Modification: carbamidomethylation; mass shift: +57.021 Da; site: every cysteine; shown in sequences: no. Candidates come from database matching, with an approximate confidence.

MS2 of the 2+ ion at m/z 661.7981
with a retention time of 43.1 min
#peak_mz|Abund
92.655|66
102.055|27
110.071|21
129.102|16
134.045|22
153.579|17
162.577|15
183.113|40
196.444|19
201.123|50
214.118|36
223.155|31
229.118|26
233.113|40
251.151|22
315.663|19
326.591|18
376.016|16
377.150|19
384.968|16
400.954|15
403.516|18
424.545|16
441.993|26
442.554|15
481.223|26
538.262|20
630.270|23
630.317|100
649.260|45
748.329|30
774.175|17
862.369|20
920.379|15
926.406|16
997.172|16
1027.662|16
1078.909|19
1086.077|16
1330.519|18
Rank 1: TQM(ox)SGQVNVEVD
How sure: 0.99
Mods: oxidation on M3; Calculated monoisotopic mass: 1321.5820 Da; Error: -0.3 ppm; Matched intensity: 20%; Bond coverage: 6 of 11; Protein: Keratin, type I cytoskeletal 13-like (LOC115575999, A0A671WEC4); Measured neutral mass: 1321.582 Da; Cleavage: one end was not made by the enzyme; Order taken from the database: T1-M3, S4-Q6, V9-E10
Peak identities: 102.055 (E immonium), 134.045 (y1), 233.113 (y2), 377.150 (b3), 649.260 (b6), 748.329 (b7), 862.369 (b8)

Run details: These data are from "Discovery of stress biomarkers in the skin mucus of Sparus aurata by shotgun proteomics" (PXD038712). The sample was taken from Sparus aurata. Recorded for this sample: material: skin mucus; treatment: hypoxia. Proteins were proteolysed with trypsin. Acquired on Q Exactive.